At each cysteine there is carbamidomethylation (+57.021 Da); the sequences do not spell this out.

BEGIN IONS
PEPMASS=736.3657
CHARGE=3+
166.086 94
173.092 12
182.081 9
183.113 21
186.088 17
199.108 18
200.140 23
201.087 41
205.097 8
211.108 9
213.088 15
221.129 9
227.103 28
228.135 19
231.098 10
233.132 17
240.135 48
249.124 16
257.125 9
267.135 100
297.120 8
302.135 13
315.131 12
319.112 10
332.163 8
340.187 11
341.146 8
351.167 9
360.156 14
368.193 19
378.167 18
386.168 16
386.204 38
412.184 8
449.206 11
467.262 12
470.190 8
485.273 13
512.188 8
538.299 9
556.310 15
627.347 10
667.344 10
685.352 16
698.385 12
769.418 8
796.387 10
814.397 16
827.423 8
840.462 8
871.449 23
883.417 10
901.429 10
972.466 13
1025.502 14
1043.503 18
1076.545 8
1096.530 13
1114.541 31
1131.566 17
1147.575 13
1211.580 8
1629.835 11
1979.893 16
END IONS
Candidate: EKQVAEESAAAKIAEGQAETF
Confidence: almost certain, 99%
Other candidates: none in contention
Precursor mass error: -0.0 ppm; Bonds covered: 11 of 20; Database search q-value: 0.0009; Protein match: Nitric oxide synthase-interacting protein homolog (R05G6.4, Q21755); Residues: 89-109; Protein's organism: Caenorhabditis elegans; Order not fixed by the main ion series: E1-Q3, K12-E19
Ions assigned: y1 (166.086); internal AE-CO (173.092); internal GQ (186.088); internal AK (200.140); internal AE (201.087); internal ET-H2O (213.088); internal QV (228.135); internal ET (231.098); b2-H2O (240.135); y2-H2O (249.124); internal GQA (257.125); y2 (267.135); internal EGQ-H2O (297.120); internal AET (302.135); internal EGQ (315.131); b3-H2O (368.193); y3-H2O (378.167); internal AEGQ (386.168); b3 (386.204); y4-H2O (449.206); b4-H2O (467.262); b4 (485.273); b5-H2O (538.299); b5 (556.310); b6-H2O (667.344); b6 (685.352); b7-H2O (796.387); b7 (814.397); b8-H2O (883.417); b8 (901.429); b9 (972.466); b10 (1043.503); b11-H2O (1096.530); b11 (1114.541); y11-NH3 (1147.575)

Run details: The sample under study is from Caenorhabditis elegans. Experimental condition: strain: syp-4::ha(ie29); gfp::cosa-1(meIs8); genotype: HA-tagged SYP-4, GFP-tagged COSA-1; material: meiotic nuclei from germline; time: young adult (48 hours after L1); medium: peptone-enriched nematode growth medium with E. coli OP50; treatment: bait: anti-HA antibody (SYP-4::HA); extract: anti-HA immunoprecipitation, in-gel digestion. Enzyme used for proteolysis: chymotrypsin.